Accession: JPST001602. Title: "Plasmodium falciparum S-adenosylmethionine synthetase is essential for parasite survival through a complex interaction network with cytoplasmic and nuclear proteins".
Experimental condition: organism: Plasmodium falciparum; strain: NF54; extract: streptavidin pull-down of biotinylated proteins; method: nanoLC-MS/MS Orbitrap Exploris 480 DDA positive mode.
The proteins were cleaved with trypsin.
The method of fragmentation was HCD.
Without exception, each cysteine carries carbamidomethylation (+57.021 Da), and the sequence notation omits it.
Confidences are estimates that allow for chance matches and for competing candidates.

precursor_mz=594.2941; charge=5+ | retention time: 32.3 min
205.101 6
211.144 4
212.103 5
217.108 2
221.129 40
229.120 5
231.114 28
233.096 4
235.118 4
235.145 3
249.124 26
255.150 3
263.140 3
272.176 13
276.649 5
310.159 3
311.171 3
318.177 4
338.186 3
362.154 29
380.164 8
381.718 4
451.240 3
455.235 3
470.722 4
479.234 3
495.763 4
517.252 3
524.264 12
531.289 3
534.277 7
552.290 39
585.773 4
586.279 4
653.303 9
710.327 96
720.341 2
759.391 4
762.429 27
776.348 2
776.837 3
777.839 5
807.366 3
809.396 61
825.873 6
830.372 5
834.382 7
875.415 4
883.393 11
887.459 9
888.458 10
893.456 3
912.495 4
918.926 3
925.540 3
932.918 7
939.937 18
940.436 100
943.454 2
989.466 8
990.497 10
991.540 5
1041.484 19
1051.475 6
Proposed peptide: IDVSHYDIESLEHEPNVPMPIPHGNK
Probability: 0.90
Alternatives: none in contention
Calculated monoisotopic mass: 2966.4233 Da
Mass error: +3.7 ppm
Explained intensity: 17%
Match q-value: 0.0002
Ion assignments: y3 (318.177) | y4 (455.235) | y5 (552.290) | y5 2+ (276.649) | y7 (762.429) | y7 2+ (381.718) | y9 2+ (495.763) | b2 (229.120) | b7 (830.372) | b8 (943.454) | b14 2+ (834.382) | b16 2+ (939.937) | b17 2+ (989.466)
Further peaks fit a co-eluting peptide: FTMVGEWYR [z=2] - b2 (249.124) | y2 (338.186) | b3 (380.164) | b4 (479.234) | y3 (524.264) | y4 (653.303) | y5 (710.327) | y6 (809.396) | y7 (940.436) | y8 (1041.484)